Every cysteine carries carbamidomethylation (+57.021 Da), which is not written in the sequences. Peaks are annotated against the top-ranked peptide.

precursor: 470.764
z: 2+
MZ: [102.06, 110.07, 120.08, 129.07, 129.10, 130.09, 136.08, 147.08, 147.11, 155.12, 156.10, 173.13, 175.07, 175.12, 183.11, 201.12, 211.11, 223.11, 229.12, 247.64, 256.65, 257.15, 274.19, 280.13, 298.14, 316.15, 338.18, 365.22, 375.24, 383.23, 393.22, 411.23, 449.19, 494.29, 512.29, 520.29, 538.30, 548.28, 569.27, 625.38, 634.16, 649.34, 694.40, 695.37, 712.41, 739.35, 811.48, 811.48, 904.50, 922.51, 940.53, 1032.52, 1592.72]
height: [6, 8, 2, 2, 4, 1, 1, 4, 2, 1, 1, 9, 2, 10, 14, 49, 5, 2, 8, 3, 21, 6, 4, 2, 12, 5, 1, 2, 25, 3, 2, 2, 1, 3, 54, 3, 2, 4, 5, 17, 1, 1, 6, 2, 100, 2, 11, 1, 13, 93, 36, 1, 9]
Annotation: 102.06 a1+, 110.07 immonium H, 175.12 y1+, 201.12 a2+, 211.11 b2-H2O+, 229.12 b2+, 247.64 y4-H2O++, 256.65 y4++, 274.19 y2+, 298.14 b3-H2O+, 316.15 b3+, 338.18 internal SIH, 375.24 y3+, 411.23 b4-H2O+, 494.29 y4-H2O+, 512.29 y4+, 548.28 b5-H2O+, 625.38 y5+, 649.34 b6-H2O+, 694.40 y6-H2O+, 712.41 y6+, 811.48 y7+, 940.53 parent+
Ranking:
#1 EVSIHTVR [99%]
Mods: none | Elemental formula: C40H69N13O13 | Theoretical neutral mass: 939.5138 Da | Intensity explained: 67% | Backbone bonds with an ion: 7 of 7 | Protein: Probable E3 ubiquitin-protein ligase HERC1 (HERC1, Q15751) | Protein's organism: Homo sapiens | Precursor neutral mass: 939.513 Da | Stretches of unproven order: none

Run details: The analysed material came from Homo sapiens. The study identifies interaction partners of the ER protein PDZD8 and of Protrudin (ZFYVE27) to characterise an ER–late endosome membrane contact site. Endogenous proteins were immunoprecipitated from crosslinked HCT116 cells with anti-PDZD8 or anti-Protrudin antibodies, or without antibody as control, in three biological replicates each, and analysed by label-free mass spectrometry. Sample details: strain: HCT116; material: cells; treatment: DSP crosslinking; extract: immunoprecipitation, on-bead tryptic digest. Digested with trypsin. These spectra were measured on Q Exactive Plus. Multiply charged fragments may be listed at their singly charged m/z, since the data were charge-deconvoluted.